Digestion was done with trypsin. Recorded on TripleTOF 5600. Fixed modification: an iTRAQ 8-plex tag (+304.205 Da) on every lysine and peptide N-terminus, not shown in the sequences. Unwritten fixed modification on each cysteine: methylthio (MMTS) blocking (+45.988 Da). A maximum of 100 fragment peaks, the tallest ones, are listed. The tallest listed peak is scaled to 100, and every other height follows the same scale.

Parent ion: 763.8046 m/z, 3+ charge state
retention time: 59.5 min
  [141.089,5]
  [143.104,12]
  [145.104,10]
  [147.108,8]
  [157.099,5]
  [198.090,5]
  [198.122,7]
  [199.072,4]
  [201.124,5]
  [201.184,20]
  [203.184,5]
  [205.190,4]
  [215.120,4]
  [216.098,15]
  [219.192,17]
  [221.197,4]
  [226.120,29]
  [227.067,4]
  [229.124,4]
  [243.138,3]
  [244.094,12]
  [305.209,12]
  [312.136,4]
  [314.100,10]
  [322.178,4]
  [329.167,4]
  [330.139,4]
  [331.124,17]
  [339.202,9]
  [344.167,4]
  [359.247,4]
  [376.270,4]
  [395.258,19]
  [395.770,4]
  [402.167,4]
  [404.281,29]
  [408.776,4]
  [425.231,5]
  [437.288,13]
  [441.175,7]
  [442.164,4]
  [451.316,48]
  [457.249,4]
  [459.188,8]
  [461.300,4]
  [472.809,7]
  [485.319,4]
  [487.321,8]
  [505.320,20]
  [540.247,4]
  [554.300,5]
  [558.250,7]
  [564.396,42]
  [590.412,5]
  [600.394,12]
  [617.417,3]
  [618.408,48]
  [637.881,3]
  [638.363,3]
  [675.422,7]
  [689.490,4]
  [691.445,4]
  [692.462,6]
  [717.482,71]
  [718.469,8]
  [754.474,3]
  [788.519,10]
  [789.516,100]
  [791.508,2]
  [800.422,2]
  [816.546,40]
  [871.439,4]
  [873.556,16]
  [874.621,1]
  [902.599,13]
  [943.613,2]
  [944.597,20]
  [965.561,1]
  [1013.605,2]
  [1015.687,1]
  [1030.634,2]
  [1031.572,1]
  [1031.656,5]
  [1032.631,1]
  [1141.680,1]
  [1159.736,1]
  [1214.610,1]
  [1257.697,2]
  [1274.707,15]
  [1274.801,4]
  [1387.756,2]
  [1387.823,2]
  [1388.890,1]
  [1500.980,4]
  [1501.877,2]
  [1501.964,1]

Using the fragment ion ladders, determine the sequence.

The precursor's neutral mass is 2288.392 Da, given m/z 763.8046 and charge 3+.

Take water plus a proton (19.018) as the start and read the y series from the C-terminus:
y1 451.316: +432.298 = K(+304.21)
y2 564.396: +113.080 = L/I
y3 692.462: +128.066 = Q
y4 789.516: +97.054 = P
y5 902.599: +113.083 = L/I
y6 1015.687: +113.088 = L/I
Final y -> MH+: 1273.71 = unidentified residues

b series, reading in from the N-terminus, initial value a proton (1.007):
b1 404.281: +403.274 = V with the terminal +304.21
b2 505.320: +101.039 = T
b3 618.408: +113.088 = L/I
b4 717.482: +99.074 = V
b5 816.546: +99.064 = V
b6 873.556: +57.010 = G
b7 944.597: +71.041 = A
b? 1274.707: +330.110 = unidentified residues

Partial sequence: VTLVVGA(330.110 Da)LLPQLK. L is written for L/I.

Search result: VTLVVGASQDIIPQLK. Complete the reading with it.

330.110: SQD, 330.118 by calculation
Whole peptide: calculated 2288.393 Da, measured 2288.392.

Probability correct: 99%
Matched peaks: 451.316 (y1) | 564.396 (y2) | 692.462 (y3) | 789.516 (y4) | 395.258 (y4++) | 902.599 (y5) | 1015.687 (y6) | 404.281 (b1) | 505.320 (b2) | 618.408 (b3) | 717.482 (b4) | 816.546 (b5) | 873.556 (b6) | 944.597 (b7) | 1031.656 (b8) | 1274.707 (b10) | 1387.823 (b11) | 675.422 (y3-NH3) | 487.321 (b2-H2O) | 600.394 (b3-H2O) | 1141.680 (b9-H2O) | 1257.697 (b10-NH3) | 590.412 (a3) | 198.122 (int PQ-CO) | 216.098 (int SQ) | 226.120 (int PQ) | 244.094 (int QD) | 331.124 (int SQD) | 339.202 (int IPQ) | 305.209 (tag ion)